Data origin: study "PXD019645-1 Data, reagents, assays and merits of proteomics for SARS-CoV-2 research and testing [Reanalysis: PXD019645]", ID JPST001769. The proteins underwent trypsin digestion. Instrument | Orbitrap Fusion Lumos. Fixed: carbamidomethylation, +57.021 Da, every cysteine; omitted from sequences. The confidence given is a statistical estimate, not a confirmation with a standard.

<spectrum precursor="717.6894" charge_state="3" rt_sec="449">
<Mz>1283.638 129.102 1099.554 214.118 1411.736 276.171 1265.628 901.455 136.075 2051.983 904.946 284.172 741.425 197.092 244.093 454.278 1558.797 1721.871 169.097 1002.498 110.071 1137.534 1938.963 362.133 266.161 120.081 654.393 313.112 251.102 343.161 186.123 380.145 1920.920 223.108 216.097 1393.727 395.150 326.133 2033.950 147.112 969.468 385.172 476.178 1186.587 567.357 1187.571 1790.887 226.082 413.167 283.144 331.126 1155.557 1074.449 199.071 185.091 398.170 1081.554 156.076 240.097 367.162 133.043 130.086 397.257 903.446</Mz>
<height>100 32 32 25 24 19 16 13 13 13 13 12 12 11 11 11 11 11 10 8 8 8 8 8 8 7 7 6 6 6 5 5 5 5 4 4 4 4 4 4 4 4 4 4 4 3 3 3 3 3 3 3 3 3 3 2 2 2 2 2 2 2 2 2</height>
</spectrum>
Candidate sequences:
  VNESYFKPSPTCSSIGLHK, 99%
Chemical formula: C95H147N25O30S; Calculated mass: 2150.0466 Da; Intensity explained: 89%; Bond coverage: 18 of 18; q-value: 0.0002; Precursor neutral mass: 2150.046 Da; Order not shown by the fragments: none
Ions assigned:
m/z 1283.64: y12
m/z 129.10: y1-H2O
m/z 1099.55: y10
m/z 214.12: b2
m/z 1411.74: y13
m/z 276.17: internal FK
m/z 1265.63: y12-H2O
m/z 901.46: y8
m/z 136.08: immonium Y
m/z 2051.98: y18
m/z 904.95: y16(2+)
m/z 284.17: y2
m/z 741.43: y7
m/z 197.09: b2-NH3
m/z 244.09: internal NE
m/z 454.28: y4
m/z 1558.80: y14
m/z 1721.87: y15
m/z 1002.50: y9
m/z 110.07: immonium H
m/z 362.13: internal ESY-H2O
m/z 266.16: y2-H2O
m/z 120.08: immonium F
m/z 654.39: y6
m/z 313.11: internal NES-H2O
m/z 251.10: internal SY
m/z 343.16: b3
m/z 186.12: a2
m/z 380.15: internal ESY
m/z 1920.92: y17-NH3
m/z 223.11: internal SY-CO
m/z 216.10: internal NE-CO
m/z 1393.73: y13-H2O
m/z 326.13: b3-NH3
m/z 2033.95: y18-H2O
m/z 147.11: y1
m/z 969.47: y17(2+)
m/z 1186.59: y11
m/z 567.36: y5
m/z 1790.89: y16-H2O
m/z 226.08: internal NE-H2O
m/z 413.17: b4-NH3
m/z 331.13: internal NES
m/z 185.09: internal PS
m/z 398.17: internal SYF
m/z 1081.55: y10-H2O
m/z 133.04: immonium C(cam)
m/z 130.09: y1-NH3
m/z 397.26: y3